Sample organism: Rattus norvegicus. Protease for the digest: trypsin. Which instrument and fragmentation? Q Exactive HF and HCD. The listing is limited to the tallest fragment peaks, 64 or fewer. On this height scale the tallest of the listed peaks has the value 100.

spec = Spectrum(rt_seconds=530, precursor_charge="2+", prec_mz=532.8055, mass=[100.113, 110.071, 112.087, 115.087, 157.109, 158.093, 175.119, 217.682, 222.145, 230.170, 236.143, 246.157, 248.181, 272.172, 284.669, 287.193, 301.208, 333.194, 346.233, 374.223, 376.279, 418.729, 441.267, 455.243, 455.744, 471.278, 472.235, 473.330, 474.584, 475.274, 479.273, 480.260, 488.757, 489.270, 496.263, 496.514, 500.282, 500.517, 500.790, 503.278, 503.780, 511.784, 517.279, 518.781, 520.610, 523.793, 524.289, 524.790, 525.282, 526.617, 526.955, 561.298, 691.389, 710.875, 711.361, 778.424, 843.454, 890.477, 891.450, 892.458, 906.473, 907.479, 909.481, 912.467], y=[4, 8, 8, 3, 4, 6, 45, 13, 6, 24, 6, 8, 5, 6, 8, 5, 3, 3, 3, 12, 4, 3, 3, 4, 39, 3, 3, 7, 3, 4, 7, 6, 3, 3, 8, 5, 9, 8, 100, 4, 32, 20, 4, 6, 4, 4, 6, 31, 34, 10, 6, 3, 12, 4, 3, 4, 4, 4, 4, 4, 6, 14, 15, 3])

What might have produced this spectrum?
{"(+229.16)-GSPPPPQR": 0.95}

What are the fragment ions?
112.087 [R-NH3 immonium], 157.109 [y1-H2O], 158.093 [y1-NH3], 175.119 [y1], 230.170 [whole tag], 287.193 [b1], 346.233 [a2], 374.223 [b2], 471.278 [b3], 479.273 [y4-H2O], 480.260 [y4-NH3], 524.289 [precursor-NH3²⁺], 691.389 [y6], 778.424 [y7]

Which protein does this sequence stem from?
Leucine zipper like post translational regulator 1 (Lztr1, A0ABZ3NNP9), residues 273 to 280.

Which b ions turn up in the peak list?
b1, b2 and b3.

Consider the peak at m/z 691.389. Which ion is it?
m/z 691.389 represents y6, namely the last 6 residues (PPPPQR), charge 1+.